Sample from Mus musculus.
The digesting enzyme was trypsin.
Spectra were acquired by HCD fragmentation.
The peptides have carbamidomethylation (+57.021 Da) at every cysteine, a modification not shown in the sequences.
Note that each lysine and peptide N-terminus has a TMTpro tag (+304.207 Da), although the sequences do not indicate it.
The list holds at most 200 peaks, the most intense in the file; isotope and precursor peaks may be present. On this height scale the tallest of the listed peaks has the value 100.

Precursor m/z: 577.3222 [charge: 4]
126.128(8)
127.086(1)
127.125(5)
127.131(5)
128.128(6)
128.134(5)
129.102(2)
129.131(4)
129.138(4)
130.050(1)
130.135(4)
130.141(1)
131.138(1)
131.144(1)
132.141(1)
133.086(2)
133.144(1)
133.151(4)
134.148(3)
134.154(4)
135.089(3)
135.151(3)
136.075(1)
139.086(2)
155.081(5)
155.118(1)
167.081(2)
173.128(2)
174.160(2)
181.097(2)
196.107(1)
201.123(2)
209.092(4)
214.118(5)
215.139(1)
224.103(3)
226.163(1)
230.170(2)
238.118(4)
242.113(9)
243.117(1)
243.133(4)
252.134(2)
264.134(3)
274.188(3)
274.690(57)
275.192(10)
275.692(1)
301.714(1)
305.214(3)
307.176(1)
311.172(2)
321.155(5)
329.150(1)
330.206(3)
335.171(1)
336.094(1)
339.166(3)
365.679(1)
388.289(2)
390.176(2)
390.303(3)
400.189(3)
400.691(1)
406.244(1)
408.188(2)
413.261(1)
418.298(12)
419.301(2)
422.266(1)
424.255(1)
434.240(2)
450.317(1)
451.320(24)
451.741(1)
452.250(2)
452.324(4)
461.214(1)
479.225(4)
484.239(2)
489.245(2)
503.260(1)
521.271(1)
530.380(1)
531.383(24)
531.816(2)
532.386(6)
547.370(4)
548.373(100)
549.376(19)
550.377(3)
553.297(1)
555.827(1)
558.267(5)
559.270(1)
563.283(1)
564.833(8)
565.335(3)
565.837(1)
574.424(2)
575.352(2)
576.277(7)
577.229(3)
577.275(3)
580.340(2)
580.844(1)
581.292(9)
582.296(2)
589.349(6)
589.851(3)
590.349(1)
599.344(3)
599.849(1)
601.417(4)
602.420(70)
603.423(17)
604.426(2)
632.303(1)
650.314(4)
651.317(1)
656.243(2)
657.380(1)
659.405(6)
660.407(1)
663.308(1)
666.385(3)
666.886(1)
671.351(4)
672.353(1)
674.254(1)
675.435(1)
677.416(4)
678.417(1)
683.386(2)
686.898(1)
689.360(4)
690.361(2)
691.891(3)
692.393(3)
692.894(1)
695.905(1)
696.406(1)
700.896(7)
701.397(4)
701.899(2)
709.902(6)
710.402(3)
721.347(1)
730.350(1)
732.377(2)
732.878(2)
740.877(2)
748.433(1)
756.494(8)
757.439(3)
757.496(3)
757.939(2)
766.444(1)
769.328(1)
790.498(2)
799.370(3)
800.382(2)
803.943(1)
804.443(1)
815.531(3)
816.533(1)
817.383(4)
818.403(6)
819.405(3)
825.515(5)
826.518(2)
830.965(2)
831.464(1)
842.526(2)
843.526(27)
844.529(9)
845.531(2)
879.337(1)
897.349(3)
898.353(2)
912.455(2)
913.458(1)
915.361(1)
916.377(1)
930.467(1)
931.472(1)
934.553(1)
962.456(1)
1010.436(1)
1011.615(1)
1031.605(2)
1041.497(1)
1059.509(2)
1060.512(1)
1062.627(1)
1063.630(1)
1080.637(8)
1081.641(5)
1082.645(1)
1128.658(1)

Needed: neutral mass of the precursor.
By the relation M = (m/z − 1.00728) × 4, M is 2305.260 Da.

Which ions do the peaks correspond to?
451.320: y1 +K, 226.163: y1++, 548.373: y2 +P, 274.690: y2++, 677.416: y3 +E, 790.498: y4 +L, 934.553: y6 +GS, 1031.605: y7 +P, 1128.658: y8 +P, 564.833: y8++, 732.377: y11++ +PAS[+79.9663], 418.298: b1 +I, 531.383: b2 +L, 602.420: b3 +A, 756.494: b5 +PG, 843.526: b6 +S, 1011.615: b8 +PA, 659.405: y3-H2O, 330.206: y3-H2O++, 555.827: y8-H2O++, 599.344: y9-H3PO4++, 683.386: y11-H3PO4++, 803.943: y14-H3PO4++, 825.515: b6-H2O, 1080.637: b9-H3PO4, 390.303: a1, 574.424: a3, 815.531: a6, 127.086: internal PG-CO, 155.081: internal PG, 173.128: internal SL-CO, 201.123: internal SL, 215.139: internal LE-CO, 224.103: internal PGS-H2O, 242.113: internal PGS, 243.133: internal LE, 252.134: internal PPG, 336.094: internal PAS[+79.9663], 339.166: internal PGSP, 452.250: internal PPGSL, 484.239: internal PGSLE, 581.292: internal PPGSLE, 305.214: intact tag, 126.128: tag reporter, 127.125: tag reporter, 127.131: tag reporter, 128.128: tag reporter, 128.134: tag reporter, 129.131: tag reporter, 129.138: tag reporter, 130.135: tag reporter, 130.141: tag reporter, 131.138: tag reporter, 131.144: tag reporter, 132.141: tag reporter, 133.144: tag reporter, 133.151: tag reporter, 134.148: tag reporter, 134.154: tag reporter, 135.151: tag reporter, 243.117: internal PGS M+1, 275.192: y2++ M+1, 275.692: y2++ M+2, 419.301: b1 M+1, 452.324: y1 M+1, 532.386: b2 M+1, 549.376: y2 M+1, 550.377: y2 M+2, 565.335: y8++ M+1, 565.837: y8++ M+2, 582.296: internal PPGSLE M+1, 599.849: y9-H3PO4++ M+1, 603.423: b3 M+1, 604.426: b3 M+2, 660.407: y3-H2O M+1, 678.417: y3 M+1, 732.878: y11++ M+1, 757.496: b5 M+1, 804.443: y14-H3PO4++ M+1, 816.533: a6 M+1, 826.518: b6-H2O M+1, 844.529: b6 M+1, 845.531: b6 M+2, 1081.641: b9-H3PO4 M+1, 1082.645: b9-H3PO4 M+2

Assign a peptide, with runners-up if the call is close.
1. ILAPGSPAS[+79.9663]PPGSLEPK: 0.99

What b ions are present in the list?
b1, b2, b3, b5, b6 and b8.